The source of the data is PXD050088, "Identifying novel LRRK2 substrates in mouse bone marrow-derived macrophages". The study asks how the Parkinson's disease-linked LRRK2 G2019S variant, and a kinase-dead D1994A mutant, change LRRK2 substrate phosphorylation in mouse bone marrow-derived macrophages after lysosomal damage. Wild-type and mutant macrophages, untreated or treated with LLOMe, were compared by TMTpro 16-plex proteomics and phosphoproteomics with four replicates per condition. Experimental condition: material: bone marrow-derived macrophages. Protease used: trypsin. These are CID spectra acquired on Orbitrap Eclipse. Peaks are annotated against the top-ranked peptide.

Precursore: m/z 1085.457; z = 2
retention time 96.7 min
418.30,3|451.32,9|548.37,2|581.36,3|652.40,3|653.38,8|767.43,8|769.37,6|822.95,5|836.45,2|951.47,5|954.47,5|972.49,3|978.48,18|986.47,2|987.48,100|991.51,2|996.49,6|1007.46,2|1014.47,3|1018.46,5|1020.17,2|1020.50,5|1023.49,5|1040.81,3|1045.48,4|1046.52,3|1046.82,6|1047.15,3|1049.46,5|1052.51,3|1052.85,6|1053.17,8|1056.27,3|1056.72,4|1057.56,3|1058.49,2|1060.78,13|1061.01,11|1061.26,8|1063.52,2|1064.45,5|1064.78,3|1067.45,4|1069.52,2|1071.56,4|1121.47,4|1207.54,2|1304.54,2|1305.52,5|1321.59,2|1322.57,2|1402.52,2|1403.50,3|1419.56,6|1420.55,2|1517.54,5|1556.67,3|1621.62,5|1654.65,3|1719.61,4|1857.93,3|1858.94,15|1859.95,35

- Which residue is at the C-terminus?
  Lysine (K)

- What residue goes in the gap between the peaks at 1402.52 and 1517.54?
  The match is aspartate (D): gap 115.02, residue mass 115.03.

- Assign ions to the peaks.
  451.32	y1+ +K(tmtpro)
653.38	y3+ +SD
954.47	y6+ +GED
1121.47	y7+ +S(ph)
1403.50	y9+ +S(ph)D
418.30	b1+ +(tmtpro)-L
581.36	b2+ +Y
652.40	b3+ +A
767.43	b4+ +D
1049.46	b6+ +S(ph)D
1402.52	b9+ +S(ph)GE
1517.54	b10+ +D
1719.61	b12+ +SD
1023.49	y7-H3PO4+
1305.52	y9-H3PO4+
1420.55	y10-H3PO4+
1654.65	y12-H3PO4+
836.45	b5-H3PO4+
951.47	b6-H3PO4+
1304.54	b9-H3PO4+
1419.56	b10-H3PO4+
1621.62	b12-H3PO4+

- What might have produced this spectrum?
  (tmtpro)-LYADS(ph)DS(ph)GEDSDK(tmtpro), probability 0.99

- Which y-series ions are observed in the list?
  y1, y3, y6, y7 and y9.

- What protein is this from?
  Kinesin-like protein KIF1C (Kif1c, O35071), residues 670 to 682.

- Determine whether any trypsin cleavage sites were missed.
  No.